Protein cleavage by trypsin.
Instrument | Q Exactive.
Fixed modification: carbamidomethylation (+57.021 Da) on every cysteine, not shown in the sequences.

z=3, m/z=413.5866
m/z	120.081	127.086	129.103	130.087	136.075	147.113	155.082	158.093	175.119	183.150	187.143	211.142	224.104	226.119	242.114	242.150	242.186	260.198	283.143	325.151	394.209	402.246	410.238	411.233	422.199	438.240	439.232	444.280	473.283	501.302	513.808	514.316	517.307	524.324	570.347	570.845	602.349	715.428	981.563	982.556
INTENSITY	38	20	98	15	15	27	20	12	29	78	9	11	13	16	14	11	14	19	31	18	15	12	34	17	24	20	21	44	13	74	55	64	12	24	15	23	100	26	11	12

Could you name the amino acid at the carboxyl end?
Lysine (K).

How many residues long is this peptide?
12 amino acid residues.

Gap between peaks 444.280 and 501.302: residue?
The residue mass of glycine (G) is 57.021, which matches the gap of 57.022.

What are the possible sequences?
1. LKGPQITGPSLK - 0.99

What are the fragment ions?
129.103 y1-H2O+ | 130.087 y1-NH3+ | 147.113 y1+ | 224.104 internal GPS-H2O | 242.114 internal GPS | 242.150 y5-H2O++ | 242.186 b2+ | 260.198 y2+ | 411.233 internal KGPQ | 444.280 y4+ | 501.302 y5+ | 524.324 b5+ | 602.349 y6+ | 715.428 y7+